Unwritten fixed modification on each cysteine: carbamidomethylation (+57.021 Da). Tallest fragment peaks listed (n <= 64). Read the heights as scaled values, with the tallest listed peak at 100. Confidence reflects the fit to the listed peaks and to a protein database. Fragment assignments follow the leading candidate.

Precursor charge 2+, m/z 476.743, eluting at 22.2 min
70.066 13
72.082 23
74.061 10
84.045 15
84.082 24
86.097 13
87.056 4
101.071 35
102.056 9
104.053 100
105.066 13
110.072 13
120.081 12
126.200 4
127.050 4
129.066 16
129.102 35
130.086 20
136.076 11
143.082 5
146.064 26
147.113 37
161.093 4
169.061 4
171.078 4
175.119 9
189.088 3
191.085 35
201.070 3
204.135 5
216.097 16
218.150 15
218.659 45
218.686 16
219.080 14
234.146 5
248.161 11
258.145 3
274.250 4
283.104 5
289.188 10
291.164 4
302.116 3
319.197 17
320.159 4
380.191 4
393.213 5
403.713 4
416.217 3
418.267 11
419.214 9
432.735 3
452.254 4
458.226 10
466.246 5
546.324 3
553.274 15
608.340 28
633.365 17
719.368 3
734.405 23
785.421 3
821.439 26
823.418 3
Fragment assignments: 147.113 y1 | 248.161 y2 | 319.197 y3 | 418.267 y4 | 546.324 y5 | 734.405 y7 | 821.439 y8 | 219.080 b2 | 129.102 y1-H2O | 130.086 y1-NH3 | 201.070 b2-H2O | 302.116 b3-H2O | 191.085 a2 | 161.093 internal ST-CO | 171.078 internal ST-H2O | 189.088 internal ST | 216.097 internal SQ | 416.217 internal TSQV | 72.082 immonium V | 74.061 immonium T | 84.045 immonium Q-NH3 | 84.082 immonium K-NH3 | 101.071 immonium Q | 104.053 immonium M
Top candidate: MSTSQVATK (confidence 99%)
Modifications: none
Calculated monoisotopic mass: 951.4695 Da
Bonds covered: 7 of 8
Measured neutral mass: 951.471 Da
Residues the ladder does not order: T3-S4

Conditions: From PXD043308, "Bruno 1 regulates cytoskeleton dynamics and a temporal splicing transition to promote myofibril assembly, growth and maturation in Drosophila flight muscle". The sample was sourced from Drosophila melanogaster. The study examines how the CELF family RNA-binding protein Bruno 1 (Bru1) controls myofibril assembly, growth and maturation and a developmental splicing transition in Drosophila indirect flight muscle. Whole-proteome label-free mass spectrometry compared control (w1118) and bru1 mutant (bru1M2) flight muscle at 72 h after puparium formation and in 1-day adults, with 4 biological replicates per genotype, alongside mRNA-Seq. Dissected flight muscle (30 flies per sample) processed with iST kit (trypsin); peptides separated on 25 cm C18 nanoLC column, 100 min gradient; Q Exactive HF, data-dependent top-10 acquisition, label-free. Recorded for this sample: material: flight muscle. Enzymatic digestion was performed using trypsin. The fragmentation method was HCD, and the measurements were made on Q Exactive HF.